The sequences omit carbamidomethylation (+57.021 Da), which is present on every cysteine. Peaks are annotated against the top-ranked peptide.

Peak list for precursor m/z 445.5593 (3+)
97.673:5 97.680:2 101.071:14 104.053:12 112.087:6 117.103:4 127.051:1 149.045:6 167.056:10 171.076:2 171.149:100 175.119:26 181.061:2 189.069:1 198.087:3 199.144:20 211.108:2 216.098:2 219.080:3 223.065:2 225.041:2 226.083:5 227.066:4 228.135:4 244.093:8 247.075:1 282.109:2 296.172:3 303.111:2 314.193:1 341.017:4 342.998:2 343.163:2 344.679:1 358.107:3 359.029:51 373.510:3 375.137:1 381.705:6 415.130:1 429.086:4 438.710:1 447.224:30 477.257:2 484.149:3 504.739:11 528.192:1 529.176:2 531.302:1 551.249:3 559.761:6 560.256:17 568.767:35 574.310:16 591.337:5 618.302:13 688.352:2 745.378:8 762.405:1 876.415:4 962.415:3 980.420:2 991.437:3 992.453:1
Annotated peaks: {"y1": 175.119, "y4": 591.337, "y4(2+)": 296.172, "y6": 762.405, "y6(2+)": 381.705, "y7(2+)": 447.224, "y8(2+)": 504.739, "y9(2+)": 568.767, "y10(2+)": 618.302, "b2": 199.144, "y2-17": 314.193, "y3-17": 477.257, "y4-17": 574.310, "y5-17": 688.352, "y5-17(2+)": 344.679, "y6-17": 745.378, "y7-17": 876.415, "y7-17(2+)": 438.710, "y8-17": 991.437, "y9-18(2+)": 559.761, "y9-17(2+)": 560.256, "a2": 171.149, "internal MG": 189.069, "internal QD-28": 216.098, "internal DM-28": 219.080, "internal VQ": 228.135, "internal QD": 244.093, "internal DM": 247.075, "internal MGN": 303.111, "internal VQD": 343.163, "internal QDM": 375.137, "Imm-Q": 101.071, "Imm-M": 104.053, "Imm-R-17": 112.087}
ID: VVQDMGNPYRR (0.99)
Formula: C56H91N19O17S | Calculated mass: 1333.6561 Da | Mass error: -0.0 ppm | Backbone bonds with an ion: 7 of 10 | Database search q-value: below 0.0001 | Organism: Leishmania tarentolae | Neutral mass: 1333.656 Da

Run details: The study's record names Leishmania tarentolae and Trypanosoma cruzi cruzi. The digesting enzyme was trypsin. Mass spectrometer: Q Exactive. Fragmentation method: HCD.